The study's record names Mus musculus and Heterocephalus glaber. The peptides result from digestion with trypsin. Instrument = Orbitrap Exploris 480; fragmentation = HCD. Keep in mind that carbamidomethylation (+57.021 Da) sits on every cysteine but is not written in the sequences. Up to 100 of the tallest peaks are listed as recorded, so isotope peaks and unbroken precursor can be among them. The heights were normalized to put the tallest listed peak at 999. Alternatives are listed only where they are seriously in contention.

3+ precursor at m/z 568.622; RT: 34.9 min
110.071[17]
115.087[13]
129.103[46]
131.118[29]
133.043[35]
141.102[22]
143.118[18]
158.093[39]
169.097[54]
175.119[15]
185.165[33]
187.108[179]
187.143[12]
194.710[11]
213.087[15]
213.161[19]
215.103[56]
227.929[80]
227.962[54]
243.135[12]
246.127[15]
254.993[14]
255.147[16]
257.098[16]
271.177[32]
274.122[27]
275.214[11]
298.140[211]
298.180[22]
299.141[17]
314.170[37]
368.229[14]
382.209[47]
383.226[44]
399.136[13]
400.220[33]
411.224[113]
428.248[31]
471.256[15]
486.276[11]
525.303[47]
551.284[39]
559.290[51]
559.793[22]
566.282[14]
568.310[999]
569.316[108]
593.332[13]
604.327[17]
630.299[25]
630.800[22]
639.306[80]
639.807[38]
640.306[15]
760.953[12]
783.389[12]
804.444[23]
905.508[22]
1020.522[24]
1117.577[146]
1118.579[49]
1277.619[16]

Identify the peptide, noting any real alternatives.
DVVICPDTSLEEAKK (very high)

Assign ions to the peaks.
187.108: a2 | 1117.577: y10 | 639.306: y11++ | 215.103: b2 | 559.290: y10++ | 1118.579: y10 isotope | 129.103: y1-H2O | 639.807: y11++ isotope | 314.170: b3 | 133.043: imm(C(cam)) | 630.299: y11-H2O++ | 1020.522: y9 | 804.444: y7 | 905.508: y8 | 630.800: y11-H2O++ isotope | 559.793: y10++ isotope | 604.327: y5 | 1277.619: y11 | 640.306: y11++ 2nd isotope

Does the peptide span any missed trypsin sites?
It contains 1, located after K14.

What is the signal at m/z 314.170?
The ion observed at m/z 314.170 is b3. It represents the first 3 residues (DVV), charge 1+.

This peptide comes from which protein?
Parkinson disease protein 7 homolog (Park7, G5C551, Heterocephalus glaber), residues 49 to 63.

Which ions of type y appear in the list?
y5, y7, y8, y9, y10 and y11.